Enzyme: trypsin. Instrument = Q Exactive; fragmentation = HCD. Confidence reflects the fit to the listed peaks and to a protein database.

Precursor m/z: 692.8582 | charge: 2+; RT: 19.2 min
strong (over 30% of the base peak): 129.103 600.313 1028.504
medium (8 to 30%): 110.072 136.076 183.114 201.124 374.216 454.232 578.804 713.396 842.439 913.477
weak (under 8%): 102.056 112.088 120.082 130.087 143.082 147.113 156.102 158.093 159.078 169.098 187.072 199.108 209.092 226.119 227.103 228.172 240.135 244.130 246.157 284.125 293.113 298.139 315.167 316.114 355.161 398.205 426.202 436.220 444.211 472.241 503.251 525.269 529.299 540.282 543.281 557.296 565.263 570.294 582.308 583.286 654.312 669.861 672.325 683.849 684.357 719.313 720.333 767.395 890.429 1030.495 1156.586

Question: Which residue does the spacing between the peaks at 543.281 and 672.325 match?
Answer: Here the gap is 129.044, a match for glutamate (E) with its residue mass of 129.043.

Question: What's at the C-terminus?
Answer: R (arginine).

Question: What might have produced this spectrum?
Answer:
#1 EVKDAEIPEGAAR, 0.99

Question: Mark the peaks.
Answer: 246.157: y2, 374.216: y4, 600.313: y6, 713.396: y7, 842.439: y8, 913.477: y9, 1028.504: y10, 578.804: y11²⁺, 472.241: b4, 543.281: b5, 672.325: b6, 158.093: y1-NH3, 583.286: y6-NH3, 454.232: b4-H2O, 525.269: b5-H2O, 654.312: b6-H2O, 767.395: b7-H2O, 102.056: a1, 201.124: a2, 683.849: parent-H2O²⁺, 143.082: int. AA, 159.078: int. DA-CO, 187.072: int. DA, 199.108: int. PE-CO, 209.092: int. PE-H2O, 227.103: int. PE, 228.172: int. VK, 244.130: int. KD, 284.125: int. PEG, 315.167: int. KDA, 316.114: int. DAE, 355.161: int. PEGA, 426.202: int. PEGAA, 444.211: int. KDAE, 112.088: immonium R-NH3, 684.357: parent-H2O²⁺+i

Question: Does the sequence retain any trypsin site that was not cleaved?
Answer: The count is 1, after K3.